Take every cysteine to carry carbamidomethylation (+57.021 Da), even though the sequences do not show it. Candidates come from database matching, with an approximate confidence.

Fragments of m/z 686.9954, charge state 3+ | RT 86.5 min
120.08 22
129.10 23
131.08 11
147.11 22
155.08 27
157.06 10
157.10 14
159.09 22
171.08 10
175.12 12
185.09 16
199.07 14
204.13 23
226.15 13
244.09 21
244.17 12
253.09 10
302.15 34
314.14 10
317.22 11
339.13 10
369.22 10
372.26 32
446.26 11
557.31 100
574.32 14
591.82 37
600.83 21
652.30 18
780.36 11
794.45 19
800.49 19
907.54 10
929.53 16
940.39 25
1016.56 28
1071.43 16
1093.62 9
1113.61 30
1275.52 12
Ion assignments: immonium F at 120.08, y1-H2O at 129.10, y1 at 147.11, immonium W at 159.09, b2-H2O at 199.07, y6 2+ at 369.22, y3 at 372.26, y7 at 794.45, y8 at 907.54, y9 at 1093.62
Candidate: ESGTDDFN(+0.98)VWIGLHDPKK
Match probability: 75%
Precursor neutral mass: 2057.964 Da

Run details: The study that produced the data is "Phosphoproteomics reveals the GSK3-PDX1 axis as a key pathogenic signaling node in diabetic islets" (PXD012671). Species in the dataset: Homo sapiens and Mus musculus. Experimental condition: material: pancreatic islets. Digest: trypsin. The fragmentation method was HCD, and the measurements were made on Q Exactive.